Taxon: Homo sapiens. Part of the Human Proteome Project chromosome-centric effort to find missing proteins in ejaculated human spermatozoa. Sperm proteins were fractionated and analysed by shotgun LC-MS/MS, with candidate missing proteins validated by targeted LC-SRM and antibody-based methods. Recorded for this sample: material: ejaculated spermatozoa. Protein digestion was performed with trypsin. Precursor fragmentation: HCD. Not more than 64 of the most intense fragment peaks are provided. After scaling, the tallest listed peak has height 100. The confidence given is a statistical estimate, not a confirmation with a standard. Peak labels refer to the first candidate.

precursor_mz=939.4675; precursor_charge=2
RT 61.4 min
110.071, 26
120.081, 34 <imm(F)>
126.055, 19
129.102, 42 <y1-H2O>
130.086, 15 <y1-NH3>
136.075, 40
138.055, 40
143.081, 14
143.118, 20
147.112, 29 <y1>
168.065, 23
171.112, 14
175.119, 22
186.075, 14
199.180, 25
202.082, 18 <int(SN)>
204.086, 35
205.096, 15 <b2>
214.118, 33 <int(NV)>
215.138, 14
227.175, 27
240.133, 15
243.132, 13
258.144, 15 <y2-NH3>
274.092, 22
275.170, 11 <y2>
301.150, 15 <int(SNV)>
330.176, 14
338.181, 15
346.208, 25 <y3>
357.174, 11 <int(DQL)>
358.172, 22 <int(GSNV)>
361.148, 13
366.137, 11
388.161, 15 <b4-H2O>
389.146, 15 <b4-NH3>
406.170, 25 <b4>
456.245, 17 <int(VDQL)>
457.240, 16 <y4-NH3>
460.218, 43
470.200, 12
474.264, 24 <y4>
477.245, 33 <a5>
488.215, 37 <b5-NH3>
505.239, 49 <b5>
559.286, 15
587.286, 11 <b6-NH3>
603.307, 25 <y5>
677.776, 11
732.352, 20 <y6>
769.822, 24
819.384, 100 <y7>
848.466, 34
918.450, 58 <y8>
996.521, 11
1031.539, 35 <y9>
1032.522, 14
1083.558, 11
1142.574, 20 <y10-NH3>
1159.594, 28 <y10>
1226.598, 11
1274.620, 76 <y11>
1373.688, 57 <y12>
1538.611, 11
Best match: FGSNVVDQLVSEEQAQK (99%)
Elemental formula: C80H128N22O30; Monoisotopic mass: 1876.9167 Da; Precursor mass error: +2.0 ppm; Bonds covered: 14 of 16; Species: Homo sapiens; Residues whose order the peaks leave open: F1-G2, S3-N4